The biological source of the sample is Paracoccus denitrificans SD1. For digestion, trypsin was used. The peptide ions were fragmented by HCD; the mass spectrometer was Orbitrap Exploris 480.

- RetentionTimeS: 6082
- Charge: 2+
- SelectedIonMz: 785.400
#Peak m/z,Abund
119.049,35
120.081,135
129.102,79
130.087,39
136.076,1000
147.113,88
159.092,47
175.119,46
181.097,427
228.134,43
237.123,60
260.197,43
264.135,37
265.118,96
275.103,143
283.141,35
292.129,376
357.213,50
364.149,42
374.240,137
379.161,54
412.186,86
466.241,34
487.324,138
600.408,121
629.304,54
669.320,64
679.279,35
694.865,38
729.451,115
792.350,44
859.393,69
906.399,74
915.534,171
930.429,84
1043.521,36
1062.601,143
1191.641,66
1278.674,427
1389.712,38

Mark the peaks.
mz,ion
147.113,y1
260.197,y2
374.240,y3
487.324,y4
600.408,y5
729.451,y6
915.534,y7
1062.601,y8
1191.641,y9
1278.674,y10
292.129,b2
379.161,b3
129.102,y1-H2O
130.087,y1-NH3
357.213,y3-NH3
1389.712,y11-NH3
694.865,y11-H2O²⁺
275.103,b2-NH3
264.135,a2
228.134,internal LN
364.149,internal SEF
120.081,immonium F
136.076,immonium Y
159.092,immonium W

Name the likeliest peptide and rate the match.
YQSEFWELLNLK 0.99

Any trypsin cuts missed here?
Zero missed sites.

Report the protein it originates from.
Glycosyltransferase 61 catalytic domain-containing protein (Pden_2006, A1B3K4), residues 93 to 104.

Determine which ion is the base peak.
m/z 136.076 = immonium Y; the immonium ion of tyrosine.